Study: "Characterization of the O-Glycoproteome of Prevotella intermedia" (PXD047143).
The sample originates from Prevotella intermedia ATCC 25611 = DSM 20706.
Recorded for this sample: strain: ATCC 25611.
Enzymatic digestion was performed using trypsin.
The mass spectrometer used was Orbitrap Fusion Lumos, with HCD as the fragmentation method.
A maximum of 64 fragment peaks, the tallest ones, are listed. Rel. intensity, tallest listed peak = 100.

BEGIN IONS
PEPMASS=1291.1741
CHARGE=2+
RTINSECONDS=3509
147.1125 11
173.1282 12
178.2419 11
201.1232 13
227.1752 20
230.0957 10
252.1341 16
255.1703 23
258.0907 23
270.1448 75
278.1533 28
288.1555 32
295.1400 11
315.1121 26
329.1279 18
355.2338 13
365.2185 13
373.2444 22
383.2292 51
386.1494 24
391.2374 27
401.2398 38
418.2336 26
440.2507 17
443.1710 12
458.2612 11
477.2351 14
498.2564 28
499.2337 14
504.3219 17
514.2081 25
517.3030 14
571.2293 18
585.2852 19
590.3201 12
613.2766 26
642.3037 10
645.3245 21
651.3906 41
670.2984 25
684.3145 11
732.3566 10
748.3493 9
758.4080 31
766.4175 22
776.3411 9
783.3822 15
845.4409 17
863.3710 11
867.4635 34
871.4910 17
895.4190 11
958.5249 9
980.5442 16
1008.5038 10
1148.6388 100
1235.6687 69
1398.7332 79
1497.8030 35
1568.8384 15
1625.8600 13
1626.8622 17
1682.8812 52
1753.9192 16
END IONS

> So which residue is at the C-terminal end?
K, lysine.

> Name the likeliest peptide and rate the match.
ISSILGPC(cam)AGGAVYSPALTDFIIMK - 99%

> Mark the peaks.
y1 147.1125, a2 173.1282, b2 201.1232, internal IL 227.1752, internal PC(cam)-CO 230.0957, internal PC(cam) 258.0907, b3-H2O 270.1448, y2 278.1533, b3 288.1555, internal GPC(cam) 315.1121, internal PC(cam)A 329.1279, a4 373.2444, b4-H2O 383.2292, internal GPC(cam)A 386.1494, y3 391.2374, b4 401.2398, internal PC(cam)AGG 443.1710, internal LTDF 477.2351, internal PALTD 498.2564, y4 504.3219, internal PC(cam)AGGA 514.2081, internal PALTDF 645.3245, y5 651.3906, y6 766.4175, y7 867.4635, y8 980.5442, y10 1148.6388, y11 1235.6687, y12 1398.7332, y13 1497.8030, y14 1568.8384, y15 1625.8600, y15 isotope 1626.8622, y16 1682.8812, y17 1753.9192

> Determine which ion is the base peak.
The peak at m/z 1148.6388 is the ion y10, which here means the last 10 residues (PALTDFIIMK), charge 1+.